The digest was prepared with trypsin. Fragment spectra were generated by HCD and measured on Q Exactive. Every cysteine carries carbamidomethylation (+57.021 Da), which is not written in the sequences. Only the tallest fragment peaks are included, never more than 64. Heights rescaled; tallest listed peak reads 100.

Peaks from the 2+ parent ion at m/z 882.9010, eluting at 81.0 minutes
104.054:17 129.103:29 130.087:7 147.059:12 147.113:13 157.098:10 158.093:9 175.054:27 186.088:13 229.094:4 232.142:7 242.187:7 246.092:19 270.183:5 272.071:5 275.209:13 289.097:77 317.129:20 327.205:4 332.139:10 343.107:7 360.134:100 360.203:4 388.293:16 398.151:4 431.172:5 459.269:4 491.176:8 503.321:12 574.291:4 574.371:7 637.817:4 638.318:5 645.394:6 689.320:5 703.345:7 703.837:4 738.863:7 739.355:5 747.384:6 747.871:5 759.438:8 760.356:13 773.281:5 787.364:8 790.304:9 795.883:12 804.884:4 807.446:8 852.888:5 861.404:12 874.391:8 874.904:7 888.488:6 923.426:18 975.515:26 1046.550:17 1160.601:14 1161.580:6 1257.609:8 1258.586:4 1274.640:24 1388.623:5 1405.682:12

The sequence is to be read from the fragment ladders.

Charge 2+ and m/z 882.9010 put the neutral mass of the precursor at 1763.787 Da.

y series, read from the C-terminus, starting from water plus a proton (19.018):
y1 147.113: +128.095 = K
y2 275.209: +128.096 = K
y3 388.293: +113.084 = L/I
y4 503.321: +115.028 = D
y6 645.394: +142.073 = perhaps A + A
y7 759.438: +114.044 = N
y8 888.488: +129.050 = E
y9 975.515: +87.027 = S
y10 1046.550: +71.035 = A
y11 1160.601: +114.051 = N
y12 1274.640: +114.039 = N
y13 1405.682: +131.042 = M
Beyond the last y ion, up to the whole peptide (MH+): 359.11 = a gap that this step does not resolve

Start at 1.007 (a proton) and follow the b series from the N-terminus:
b? 175.054: +174.047 = perhaps S + S
b? 289.097: +114.043 = N
b? 360.134: +71.037 = A
b? 491.176: +131.042 = M
b? 790.304: +299.128 = a gap that this step does not resolve

These singly charged ions give only part of the sequence: [gap 174.047]NAMNNASEN[gap 142.073]DLKK. L = Leu or Ile.

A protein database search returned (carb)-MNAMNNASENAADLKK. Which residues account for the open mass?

174.047: (carb)-M, 174.046 by calculation
142.073: AA, 142.074 by calculation
The whole peptide comes to 1763.793 Da, against 1763.787 measured.

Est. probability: 85%
What each peak is: 147.113 = y_1, 275.209 = y_2, 388.293 = y_3, 503.321 = y_4, 645.394 = y_6, 759.438 = y_7, 888.488 = y_8, 975.515 = y_9, 1046.550 = y_10, 1160.601 = y_11, 1274.640 = y_12, 637.817 = y_12^2, 1405.682 = y_13, 703.345 = y_13^2, 738.863 = y_14^2, 795.883 = y_15^2, 175.054 = b_1, 289.097 = b_2, 360.134 = b_3, 491.176 = b_4, 790.304 = b_7, 129.103 = y_1-H2O, 130.087 = y_1-NH3, 1257.609 = y_12-NH3, 787.364 = y_15-NH3^2, 272.071 = b_2-NH3, 343.107 = b_3-NH3, 147.059 = a_1, 332.139 = a_3, 874.391 = parent-NH3^2, 158.093 = internal NA-CO, 186.088 = internal NA, 229.094 = internal NN, 242.187 = internal LK, 246.092 = internal MN, 317.129 = internal NAM, 431.172 = internal NAMN, 104.054 = Imm-M, 638.318 = y_12^2 iso1